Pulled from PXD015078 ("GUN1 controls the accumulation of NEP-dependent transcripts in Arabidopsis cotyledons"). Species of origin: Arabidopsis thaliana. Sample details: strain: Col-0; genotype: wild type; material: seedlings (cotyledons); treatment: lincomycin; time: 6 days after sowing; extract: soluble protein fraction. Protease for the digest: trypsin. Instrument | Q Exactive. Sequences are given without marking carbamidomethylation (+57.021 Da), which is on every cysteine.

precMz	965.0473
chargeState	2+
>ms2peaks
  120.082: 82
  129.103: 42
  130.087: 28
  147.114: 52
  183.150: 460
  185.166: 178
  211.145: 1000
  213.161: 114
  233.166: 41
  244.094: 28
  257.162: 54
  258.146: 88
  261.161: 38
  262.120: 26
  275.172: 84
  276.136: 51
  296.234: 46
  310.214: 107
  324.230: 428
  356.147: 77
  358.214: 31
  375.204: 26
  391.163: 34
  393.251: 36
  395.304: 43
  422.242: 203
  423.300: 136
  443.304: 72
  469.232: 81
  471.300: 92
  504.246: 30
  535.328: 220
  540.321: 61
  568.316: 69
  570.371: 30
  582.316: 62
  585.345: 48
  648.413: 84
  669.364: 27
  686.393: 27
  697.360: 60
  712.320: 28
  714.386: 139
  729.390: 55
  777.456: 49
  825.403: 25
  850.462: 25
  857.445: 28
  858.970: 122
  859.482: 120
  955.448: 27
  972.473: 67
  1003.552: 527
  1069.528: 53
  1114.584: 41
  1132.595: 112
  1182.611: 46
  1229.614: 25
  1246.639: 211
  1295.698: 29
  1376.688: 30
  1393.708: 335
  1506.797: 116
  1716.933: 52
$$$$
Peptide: VIPLIFNEPEEILFQK - 99%
Modified residues: none
Precursor mass error: +7.3 ppm
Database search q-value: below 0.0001
Order not fixed by the main ion series: V1-I2, P9-E10
Interpreted peaks:
120.082: Imm-F
129.103: y(1)-H2O
130.087: y(1)-NH3
147.114: y(1)
183.150: internal-IP-CO
185.166: a(2)
211.145: internal-IP
213.161: b(2)
233.166: internal-IF-CO
244.094: internal-NE
257.162: y(2)-H2O
258.146: y(2)-NH3
261.161: internal-IF
262.120: internal-FN
275.172: y(2)
276.136: internal-FQ
310.214: b(3)
324.230: internal-IPL
356.147: internal-EPE
375.204: internal-IFN
391.163: internal-FNE
395.304: a(4)
422.242: y(3)
423.300: b(4)
469.232: internal-PEEI
471.300: internal-PLIF
504.246: internal-IFNE
535.328: y(4)
582.316: internal-PEEIL
585.345: internal-PLIFN
648.413: y(5)
697.360: y(11)²⁺
714.386: internal-PLIFNE
729.390: internal-PEEILF
777.456: y(6)
850.462: y(14)-NH3²⁺
858.970: y(14)²⁺
1003.552: y(8)
1114.584: y(9)-H2O
1132.595: y(9)
1229.614: y(10)-NH3
1246.639: y(10)
1376.688: y(11)-NH3
1393.708: y(11)
1506.797: y(12)
1716.933: y(14)